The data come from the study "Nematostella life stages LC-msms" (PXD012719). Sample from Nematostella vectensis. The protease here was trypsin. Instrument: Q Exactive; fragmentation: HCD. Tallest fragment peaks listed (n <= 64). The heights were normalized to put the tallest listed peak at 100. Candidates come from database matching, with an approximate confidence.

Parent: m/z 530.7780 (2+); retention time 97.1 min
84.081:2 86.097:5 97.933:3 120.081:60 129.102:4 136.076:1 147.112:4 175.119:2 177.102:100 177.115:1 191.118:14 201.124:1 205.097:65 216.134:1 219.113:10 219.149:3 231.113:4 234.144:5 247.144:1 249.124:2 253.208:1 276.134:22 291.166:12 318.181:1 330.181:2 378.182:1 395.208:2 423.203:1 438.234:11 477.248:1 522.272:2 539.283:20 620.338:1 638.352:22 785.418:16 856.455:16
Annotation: y(1) = 147.112; y(2) = 234.144; y(3) = 291.166; y(4) = 438.234; y(5) = 539.283; y(6) = 638.352; y(7) = 785.418; y(8) = 856.455; b(2) = 205.097; b(3) = 276.134; b(4) = 423.203; b(5) = 522.272; y(1)-H2O = 129.102; y(2)-H2O = 216.134; y(6)-H2O = 620.338; a(2) = 177.102; a(4) = 395.208; internal FA-CO = 191.118; internal VT = 201.124; internal FA = 219.113; internal FV-CO = 219.149; internal TF-H2O = 231.113; internal FV = 247.144; internal TF = 249.124; internal AFV = 318.181; Imm-K-NH3 = 84.081; Imm-F = 120.081
Possible identities:
#1 GFAFVTFGSK, probability 0.99
Formula: C52H73N11O13
Matched intensity: 96%
Bond coverage: 8 of 9
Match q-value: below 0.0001
From protein: Serine/arginine-rich splicing factor 2 (NEMVEDRAFT_v1g172093, A7SMB0)
Organism: Nematostella vectensis
Precursor neutral mass: 1059.541 Da